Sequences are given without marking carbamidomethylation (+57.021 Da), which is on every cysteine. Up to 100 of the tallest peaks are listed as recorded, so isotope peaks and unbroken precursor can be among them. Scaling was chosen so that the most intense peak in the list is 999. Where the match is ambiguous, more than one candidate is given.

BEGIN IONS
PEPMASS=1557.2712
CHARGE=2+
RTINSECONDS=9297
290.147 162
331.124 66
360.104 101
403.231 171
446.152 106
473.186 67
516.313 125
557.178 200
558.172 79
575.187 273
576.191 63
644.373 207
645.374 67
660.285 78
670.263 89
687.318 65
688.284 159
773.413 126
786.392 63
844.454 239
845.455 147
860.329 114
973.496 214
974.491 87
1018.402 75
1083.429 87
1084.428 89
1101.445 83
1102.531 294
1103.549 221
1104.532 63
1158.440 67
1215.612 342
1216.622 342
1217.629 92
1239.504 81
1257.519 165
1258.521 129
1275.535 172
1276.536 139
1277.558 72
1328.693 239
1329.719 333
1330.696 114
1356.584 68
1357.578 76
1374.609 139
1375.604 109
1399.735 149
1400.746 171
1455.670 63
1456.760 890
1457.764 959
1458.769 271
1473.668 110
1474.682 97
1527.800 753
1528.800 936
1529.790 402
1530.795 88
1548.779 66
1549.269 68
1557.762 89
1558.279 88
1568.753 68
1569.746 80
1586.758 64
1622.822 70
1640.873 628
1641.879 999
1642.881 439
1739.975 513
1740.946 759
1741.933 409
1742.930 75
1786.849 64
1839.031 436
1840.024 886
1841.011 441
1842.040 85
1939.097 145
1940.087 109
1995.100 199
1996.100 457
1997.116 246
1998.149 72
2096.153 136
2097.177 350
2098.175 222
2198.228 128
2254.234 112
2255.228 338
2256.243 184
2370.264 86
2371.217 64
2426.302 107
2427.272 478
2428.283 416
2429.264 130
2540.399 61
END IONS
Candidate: SQDDEIGDGTTGVVVLAGALLEEAEQLLDR 99%
Modified residues: none
Formula: C131H217N35O52
Calculated mass: 3112.5412 Da
Mass error: -4.3 ppm
Taxon: Cricetulus griseus
Neutral mass: 3112.528 Da
Identified fragments: y2 290.15 | b3 331.12 | int. DDE 360.10 | y3 403.23 | b4 446.15 | int. DDEI 473.19 | y4 516.31 | b5-H2O 557.18 | b5-NH3 558.17 | b5 575.19 | b5 13C 576.19 | y5 644.37 | y5 13C 645.37 | a6 660.29 | b6-H2O 670.26 | b6 688.28 | y6 773.41 | y7 844.45 | y7 13C 845.46 | b8 860.33 | y8 973.50 | y8 13C 974.49 | b10 1018.40 | b11-H2O 1101.45 | y9 1102.53 | b12-H2O 1158.44 | y10 1215.61 | y10 13C 1216.62 | y10 13C2 1217.63 | b13-H2O 1257.52 | b13-H2O 13C 1258.52 | b13 1275.54 | b13 13C 1276.54 | y11 1328.69 | b14-H2O 1356.58 | b14-NH3 1357.58 | b14 1374.61 | b14 13C 1375.60 | y12 1399.74 | y12 13C 1400.75 | b15-H2O 1455.67 | y13 1456.76 | y13 13C 1457.76 | y13 13C2 1458.77 | b15 1473.67 | b15 13C 1474.68 | y14 1527.80 | y14 13C 1528.80 | y14 13C2 1529.79 | y14 13C3 1530.80 | precursor-NH3++ 1548.78 | precursor-NH3++ 13C 1549.27 | b16-H2O 1568.75 | b16-NH3 1569.75 | b16 1586.76 | y15 1640.87 | y15 13C 1641.88 | y15 13C2 1642.88 | y16 1739.98 | y17 1839.03 | y17 13C 1840.02 | y19 1995.10 | y19 13C 1996.10 | y19 13C2 1997.12 | y20 2096.15 | y22 2254.23 | y24 2426.30

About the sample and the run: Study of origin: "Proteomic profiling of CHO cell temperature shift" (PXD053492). Taxonomy: Cricetulus griseus. Sample details: strain: CHO-K1 (monoclonal antibody producing); material: cells; medium: SFM-II; treatment: temperature shift to 31 °C. Proteins were proteolysed with trypsin. The mass spectrometer used was Orbitrap Eclipse, with HCD as the fragmentation method.